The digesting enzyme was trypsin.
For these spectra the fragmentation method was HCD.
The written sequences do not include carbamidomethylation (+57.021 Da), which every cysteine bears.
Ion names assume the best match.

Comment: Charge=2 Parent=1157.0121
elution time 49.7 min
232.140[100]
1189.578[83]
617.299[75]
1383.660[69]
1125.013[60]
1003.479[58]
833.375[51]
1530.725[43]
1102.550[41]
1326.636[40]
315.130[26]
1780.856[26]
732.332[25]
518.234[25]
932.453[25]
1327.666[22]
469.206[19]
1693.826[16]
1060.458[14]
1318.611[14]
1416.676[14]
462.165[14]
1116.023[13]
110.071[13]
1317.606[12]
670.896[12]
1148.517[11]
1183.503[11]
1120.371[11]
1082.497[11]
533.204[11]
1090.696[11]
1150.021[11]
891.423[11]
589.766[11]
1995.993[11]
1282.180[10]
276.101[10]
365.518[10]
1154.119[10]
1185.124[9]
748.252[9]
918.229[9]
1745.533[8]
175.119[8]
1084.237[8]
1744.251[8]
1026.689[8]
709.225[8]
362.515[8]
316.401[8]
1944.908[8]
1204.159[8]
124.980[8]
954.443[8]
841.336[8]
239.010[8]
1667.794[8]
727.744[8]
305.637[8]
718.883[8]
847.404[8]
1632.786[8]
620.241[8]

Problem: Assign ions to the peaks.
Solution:
mz,ion
175.119,y1
232.140,y2
518.234,y5
617.299,y6
732.332,y7
833.375,y8
932.453,y9
1003.479,y10
1102.550,y11
1189.578,y12
1326.636,y13
1383.660,y14
1530.725,y15
847.404,y16^2+
315.130,b3
462.165,b4
533.204,b5
620.241,b6
469.206,b5-CH4SO
1125.013,precursor-CH4SO^2+
1148.517,precursor-NH3^2+
276.101,internal QM[+15.9949]
110.071,immonium H

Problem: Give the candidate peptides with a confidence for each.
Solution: {"GEQM[+15.9949]ASYFGHSVAVTDVNGDGR": 0.99}

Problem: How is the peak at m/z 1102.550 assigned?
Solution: The ion observed at m/z 1102.550 is y11. It represents the last 11 residues (VAVTDVNGDGR), charge 1+.

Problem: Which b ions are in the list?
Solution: b3, b4, b5 and b6.

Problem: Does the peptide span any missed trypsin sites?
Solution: No missed cleavages.